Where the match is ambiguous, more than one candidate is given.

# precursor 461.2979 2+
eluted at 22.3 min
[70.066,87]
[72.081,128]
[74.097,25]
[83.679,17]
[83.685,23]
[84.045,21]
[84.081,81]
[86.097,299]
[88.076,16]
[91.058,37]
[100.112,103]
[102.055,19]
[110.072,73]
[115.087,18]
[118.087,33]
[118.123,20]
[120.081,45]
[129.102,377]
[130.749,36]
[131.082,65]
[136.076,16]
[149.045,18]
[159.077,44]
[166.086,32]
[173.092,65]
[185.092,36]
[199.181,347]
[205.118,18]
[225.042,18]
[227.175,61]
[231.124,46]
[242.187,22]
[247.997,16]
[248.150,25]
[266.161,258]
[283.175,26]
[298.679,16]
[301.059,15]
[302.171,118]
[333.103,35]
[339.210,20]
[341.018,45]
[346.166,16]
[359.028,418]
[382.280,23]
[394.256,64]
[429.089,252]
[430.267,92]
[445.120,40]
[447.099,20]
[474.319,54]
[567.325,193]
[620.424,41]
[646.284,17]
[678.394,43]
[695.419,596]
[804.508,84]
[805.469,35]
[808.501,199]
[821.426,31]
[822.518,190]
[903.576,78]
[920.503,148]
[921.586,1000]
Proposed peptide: LIKHKPSV
ID confidence: 99%
Lower-ranked matches: none found
Error: +0.6 ppm
Share of listed intensity explained: 56%
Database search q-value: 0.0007
From protein: T-complex protein 1 subunit zeta (CCT6A, P40227)
Protein positions: 422-429
Order not fixed by the main ion series: none
Ions assigned:
* 118.09 = y1
* 205.12 = y2
* 302.17 = y3
* 430.27 = y4
* 567.33 = y5
* 695.42 = y6
* 808.50 = y7
* 227.18 = b2
* 620.42 = b5
* 804.51 = b7
* 678.39 = y6-17
* 339.21 = y6-18^2
* 474.32 = b4-18
* 199.18 = a2
* 921.59 = prec
* 394.26 = KHK internal
* 70.07 = Imm-P
* 72.08 = Imm-V
* 84.08 = Imm-K-17
* 86.10 = Imm-L/I
* 110.07 = Imm-H

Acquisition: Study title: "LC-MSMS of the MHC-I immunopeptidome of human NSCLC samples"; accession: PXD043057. Source organism: Homo sapiens. Recorded for this sample: material: lung tumor tissue; clinical group: non-small cell lung carcinoma; extract: MHC class I immunoprecipitation (W6/32), eluted peptides. The peptides were not produced by a protease digestion step. The data come from orbitrap.